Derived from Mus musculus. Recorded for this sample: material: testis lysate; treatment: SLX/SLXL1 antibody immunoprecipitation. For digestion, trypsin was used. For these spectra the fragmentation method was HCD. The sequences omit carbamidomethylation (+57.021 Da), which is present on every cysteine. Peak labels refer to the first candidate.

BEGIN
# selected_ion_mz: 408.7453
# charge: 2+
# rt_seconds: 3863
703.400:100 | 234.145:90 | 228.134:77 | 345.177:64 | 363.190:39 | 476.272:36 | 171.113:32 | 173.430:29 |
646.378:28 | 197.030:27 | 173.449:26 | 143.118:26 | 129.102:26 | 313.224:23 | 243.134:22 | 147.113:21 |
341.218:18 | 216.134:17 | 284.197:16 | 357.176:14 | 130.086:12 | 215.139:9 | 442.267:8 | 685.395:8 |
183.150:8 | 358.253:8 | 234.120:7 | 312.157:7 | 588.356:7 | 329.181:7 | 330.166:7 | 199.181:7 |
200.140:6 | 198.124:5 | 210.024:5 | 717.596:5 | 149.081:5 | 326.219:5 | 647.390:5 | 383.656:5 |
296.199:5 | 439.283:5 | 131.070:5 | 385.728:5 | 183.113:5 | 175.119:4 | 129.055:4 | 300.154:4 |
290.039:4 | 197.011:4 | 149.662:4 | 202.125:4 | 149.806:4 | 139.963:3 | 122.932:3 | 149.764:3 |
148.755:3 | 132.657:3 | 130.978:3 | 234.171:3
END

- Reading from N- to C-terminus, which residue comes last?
  That is lysine (K).

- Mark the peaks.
  y(1) 147.113
y(2) 234.145
y(3) 363.190
y(4) 476.272
y(6) 646.378
y(7) 703.400
b(2) 171.113
b(3) 228.134
b(4) 341.218
y(1)-H2O 129.102
y(1)-NH3 130.086
y(2)-H2O 216.134
y(3)-H2O 345.177
y(7)-H2O 685.395
a(2) 143.118
a(3) 200.140
a(4) 313.224
internal LE-CO 215.139
internal LE 243.134
internal GLL 284.197
internal LES-H2O 312.157
internal LES 330.166

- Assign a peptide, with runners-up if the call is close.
  LGGLLESK
Confidence: high, 99%
Other possibilities: none found

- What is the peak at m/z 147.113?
  The ion y(1) gives the peak at m/z 147.113; it corresponds to the last residue (K), charge 1+.

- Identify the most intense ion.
  m/z 703.400 is y(7): the last 7 residues (GGLLESK), charge 1+.

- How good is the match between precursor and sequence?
  The error is +1.0 ppm relative to the theoretical m/z of 408.7449.